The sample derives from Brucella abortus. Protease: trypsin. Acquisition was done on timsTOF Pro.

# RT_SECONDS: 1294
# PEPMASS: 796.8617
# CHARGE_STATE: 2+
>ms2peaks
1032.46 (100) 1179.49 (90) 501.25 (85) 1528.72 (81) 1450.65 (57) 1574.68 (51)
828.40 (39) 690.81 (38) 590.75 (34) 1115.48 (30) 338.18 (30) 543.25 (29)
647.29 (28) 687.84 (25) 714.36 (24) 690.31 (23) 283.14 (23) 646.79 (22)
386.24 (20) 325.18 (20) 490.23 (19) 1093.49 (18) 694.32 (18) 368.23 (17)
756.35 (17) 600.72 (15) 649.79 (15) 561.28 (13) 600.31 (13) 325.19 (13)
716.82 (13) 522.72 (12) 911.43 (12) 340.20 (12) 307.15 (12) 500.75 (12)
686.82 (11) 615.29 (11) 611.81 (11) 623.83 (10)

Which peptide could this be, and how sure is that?
AAASIM(ox)GM(ox)NNVYYR
Probability correct: 99%

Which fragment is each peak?
283.14 [b4-H2O]; 338.18 [y2]; 501.25 [y3]; 600.31 [y4]; 646.79 [y10++]; 647.29 [y10++ isotope]; 690.31 [y11++]; 690.81 [y11++ isotope]; 714.36 [y5]; 716.82 [y12-H2O++]; 828.40 [y6]; 1032.46 [y8]; 1179.49 [y9]; 1450.65 [y12]